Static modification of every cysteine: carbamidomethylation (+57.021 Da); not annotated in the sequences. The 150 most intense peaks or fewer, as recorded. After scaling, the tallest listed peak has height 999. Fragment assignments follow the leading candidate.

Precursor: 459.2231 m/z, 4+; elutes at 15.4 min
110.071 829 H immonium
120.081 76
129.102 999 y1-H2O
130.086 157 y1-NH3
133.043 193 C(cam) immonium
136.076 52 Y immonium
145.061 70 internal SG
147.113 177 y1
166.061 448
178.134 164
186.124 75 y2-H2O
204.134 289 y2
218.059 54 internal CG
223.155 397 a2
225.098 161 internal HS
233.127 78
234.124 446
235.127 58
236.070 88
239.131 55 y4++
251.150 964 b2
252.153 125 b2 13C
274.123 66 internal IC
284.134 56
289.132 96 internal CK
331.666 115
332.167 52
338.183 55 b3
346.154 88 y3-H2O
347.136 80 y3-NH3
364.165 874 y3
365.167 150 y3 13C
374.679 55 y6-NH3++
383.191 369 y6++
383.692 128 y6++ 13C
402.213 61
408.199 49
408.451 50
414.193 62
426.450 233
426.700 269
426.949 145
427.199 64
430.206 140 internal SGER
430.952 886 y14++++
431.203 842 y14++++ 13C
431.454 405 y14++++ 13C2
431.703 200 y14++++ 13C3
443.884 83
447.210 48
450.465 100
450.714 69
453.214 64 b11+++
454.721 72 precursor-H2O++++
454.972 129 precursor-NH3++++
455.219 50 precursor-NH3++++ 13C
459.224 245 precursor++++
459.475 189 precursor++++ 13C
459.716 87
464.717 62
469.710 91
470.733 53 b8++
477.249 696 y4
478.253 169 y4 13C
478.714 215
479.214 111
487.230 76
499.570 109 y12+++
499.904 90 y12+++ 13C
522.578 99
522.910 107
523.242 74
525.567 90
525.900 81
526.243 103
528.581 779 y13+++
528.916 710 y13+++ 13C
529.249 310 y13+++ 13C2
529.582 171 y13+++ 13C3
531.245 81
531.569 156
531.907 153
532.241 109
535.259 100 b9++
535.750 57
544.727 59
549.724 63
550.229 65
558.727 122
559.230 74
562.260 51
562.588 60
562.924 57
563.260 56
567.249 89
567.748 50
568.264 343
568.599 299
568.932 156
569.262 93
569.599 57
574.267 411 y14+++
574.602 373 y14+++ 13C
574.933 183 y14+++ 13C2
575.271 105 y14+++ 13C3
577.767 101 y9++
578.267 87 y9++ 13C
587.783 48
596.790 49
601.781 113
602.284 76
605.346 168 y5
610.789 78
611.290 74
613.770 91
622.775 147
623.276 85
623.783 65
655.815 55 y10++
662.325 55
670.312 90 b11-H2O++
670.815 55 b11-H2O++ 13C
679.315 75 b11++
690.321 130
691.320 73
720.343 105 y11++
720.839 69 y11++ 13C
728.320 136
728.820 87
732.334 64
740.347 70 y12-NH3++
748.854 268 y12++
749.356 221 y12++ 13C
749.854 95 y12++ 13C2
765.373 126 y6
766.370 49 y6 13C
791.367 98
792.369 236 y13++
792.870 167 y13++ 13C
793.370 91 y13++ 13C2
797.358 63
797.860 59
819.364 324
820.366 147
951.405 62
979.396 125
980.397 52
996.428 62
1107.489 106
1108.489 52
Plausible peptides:
  LHSGERPYECKICGK | 99%
Mods: only the fixed ones | Molecular formula: C77H124N24O24S2 | Theoretical neutral mass: 1832.8662 Da | Precursor error: -1.6 ppm | Explained intensity: 65% | Bonds covered: 13 of 14 | Order taken from the database: P7-Y8

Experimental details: Sample conditions: run type: standard. Ion dissociation was performed by HCD. The sample consists of synthetic peptides.